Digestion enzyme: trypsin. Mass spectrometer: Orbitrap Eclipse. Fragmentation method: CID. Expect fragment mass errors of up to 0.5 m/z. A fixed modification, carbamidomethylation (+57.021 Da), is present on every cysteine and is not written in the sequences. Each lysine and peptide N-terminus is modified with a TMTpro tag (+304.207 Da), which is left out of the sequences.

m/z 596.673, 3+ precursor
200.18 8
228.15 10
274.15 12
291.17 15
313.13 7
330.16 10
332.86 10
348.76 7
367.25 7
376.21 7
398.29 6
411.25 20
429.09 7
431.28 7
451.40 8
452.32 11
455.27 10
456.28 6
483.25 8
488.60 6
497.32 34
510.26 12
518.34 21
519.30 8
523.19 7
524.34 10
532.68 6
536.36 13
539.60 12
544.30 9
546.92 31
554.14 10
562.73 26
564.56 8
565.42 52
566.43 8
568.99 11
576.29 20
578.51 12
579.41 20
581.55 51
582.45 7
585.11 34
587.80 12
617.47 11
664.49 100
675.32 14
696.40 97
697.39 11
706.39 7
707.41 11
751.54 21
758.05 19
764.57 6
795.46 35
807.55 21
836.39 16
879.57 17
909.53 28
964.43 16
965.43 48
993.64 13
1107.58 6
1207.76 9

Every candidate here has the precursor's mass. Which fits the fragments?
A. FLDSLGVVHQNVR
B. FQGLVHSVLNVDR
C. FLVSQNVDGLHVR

Option C, FLVSQNVDGLHVR. In terms of matched b and y ions, the counts are 6 for A, 4 for B and 22 for C.

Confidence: secure
What each peak is:
- y2, 274.15
- y3, 411.25
- y4, 524.34
- y5, 581.55
- y5++, 291.17
- y6, 696.40
- y6++, 348.76
- y7, 795.46
- y7++, 398.29
- y8, 909.53
- y8++, 455.27
- y10++, 562.73
- b1, 452.32
- b2, 565.42
- b3, 664.49
- b4, 751.54
- b5, 879.57
- b6, 993.64
- b6++, 497.32
- b7++, 546.92
- b8, 1207.76
- b11++, 758.05
- b12++, 807.55
- y10-NH3, 1107.58
- b2 iso1, 566.43
- y5 iso1, 582.45
- y6 iso1, 697.39